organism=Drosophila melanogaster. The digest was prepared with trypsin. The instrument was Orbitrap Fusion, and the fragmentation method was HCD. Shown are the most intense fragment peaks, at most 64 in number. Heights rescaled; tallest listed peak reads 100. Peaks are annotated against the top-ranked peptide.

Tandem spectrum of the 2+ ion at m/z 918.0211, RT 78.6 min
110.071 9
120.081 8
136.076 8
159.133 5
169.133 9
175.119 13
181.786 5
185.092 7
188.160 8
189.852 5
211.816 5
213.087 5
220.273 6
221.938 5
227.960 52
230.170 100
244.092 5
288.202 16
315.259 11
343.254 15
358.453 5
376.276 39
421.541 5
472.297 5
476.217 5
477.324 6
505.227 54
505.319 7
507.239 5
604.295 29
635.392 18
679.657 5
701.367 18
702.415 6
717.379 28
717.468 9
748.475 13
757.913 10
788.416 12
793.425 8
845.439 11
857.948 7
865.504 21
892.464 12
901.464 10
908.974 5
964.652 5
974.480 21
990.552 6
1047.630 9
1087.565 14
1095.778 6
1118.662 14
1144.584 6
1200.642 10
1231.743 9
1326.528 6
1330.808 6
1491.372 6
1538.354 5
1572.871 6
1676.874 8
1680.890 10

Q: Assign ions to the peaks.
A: y1+ at 376.28, y2+ at 477.32, y4+ at 635.39, y5+ at 748.48, y8+ at 1047.63, y9+ at 1118.66, y10+ at 1231.74, y11+ at 1330.81, b2+ at 505.23, b3+ at 604.30, b4+ at 717.38, b5+ at 788.42, b7+ at 974.48, b8+ at 1087.57, b9+ at 1200.64, cleaved tag at 230.17

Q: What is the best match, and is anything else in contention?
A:
#1 [+229.1629]-C[+57.0215]DVIAEGIISATK[+229.1629] 98%